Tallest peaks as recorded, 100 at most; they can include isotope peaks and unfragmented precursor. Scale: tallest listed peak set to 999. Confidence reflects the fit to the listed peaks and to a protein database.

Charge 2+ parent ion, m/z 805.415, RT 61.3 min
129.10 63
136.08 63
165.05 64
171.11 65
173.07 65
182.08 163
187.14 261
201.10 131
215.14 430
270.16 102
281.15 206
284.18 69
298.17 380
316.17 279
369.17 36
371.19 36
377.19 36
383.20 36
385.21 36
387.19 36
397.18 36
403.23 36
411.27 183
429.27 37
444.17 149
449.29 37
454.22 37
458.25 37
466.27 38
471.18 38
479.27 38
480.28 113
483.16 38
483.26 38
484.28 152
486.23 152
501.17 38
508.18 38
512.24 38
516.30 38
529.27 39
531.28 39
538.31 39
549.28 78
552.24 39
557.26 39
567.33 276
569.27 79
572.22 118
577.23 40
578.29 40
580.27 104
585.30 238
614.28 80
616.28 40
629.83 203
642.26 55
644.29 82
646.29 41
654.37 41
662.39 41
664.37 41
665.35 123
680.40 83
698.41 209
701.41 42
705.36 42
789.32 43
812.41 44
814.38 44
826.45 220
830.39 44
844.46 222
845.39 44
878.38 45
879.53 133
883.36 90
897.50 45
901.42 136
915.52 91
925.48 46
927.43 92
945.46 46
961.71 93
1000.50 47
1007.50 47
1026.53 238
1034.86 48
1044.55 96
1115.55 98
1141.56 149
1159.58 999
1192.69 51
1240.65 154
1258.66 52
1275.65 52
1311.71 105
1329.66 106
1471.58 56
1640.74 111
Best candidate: TLTISSLQAEDVAVY (confidence 99%)
Share of listed intensity explained: 42%
Bonds covered: 11 of 14
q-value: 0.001
Protein match: Immunoglobulin kappa variable 4-1 (IGKV4-1, P06312)
Position in protein: 98-112
Neutral mass: 1608.815 Da
Order not shown by the fragments: T1-L2, T3-I4, L7-Q8
Peaks accounted for:
  171.11 int VA
  182.08 y1
  187.14 a2
  215.14 b2
  281.15 y2
  298.17 b3-H2O
  429.27 b4
  516.30 b5
  698.41 b7-H2O
  826.45 b8-H2O
  844.46 b8
  897.50 b9-H2O
  915.52 b9
  1007.50 y9
  1026.53 b10-H2O
  1044.55 b10
  1141.56 b11-H2O
  1159.58 b11
  1240.65 b12-H2O
  1258.66 b12
  1329.66 b13

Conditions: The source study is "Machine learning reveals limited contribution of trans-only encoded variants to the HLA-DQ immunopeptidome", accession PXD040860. Organism: Homo sapiens. Recorded for this sample: run type: fraction series; strain: IHW09052; material: HLA-homozygous B lymphoblastoid cells; medium: RPMI with 15% fetal bovine serum and sodium pyruvate; extract: HLA-DQ-bound peptides (SPVL3 antibody affinity eluate); fraction: RP-HPLC fraction 24. The peptides were not produced by a protease digestion step. Instrument = TripleTOF 5600.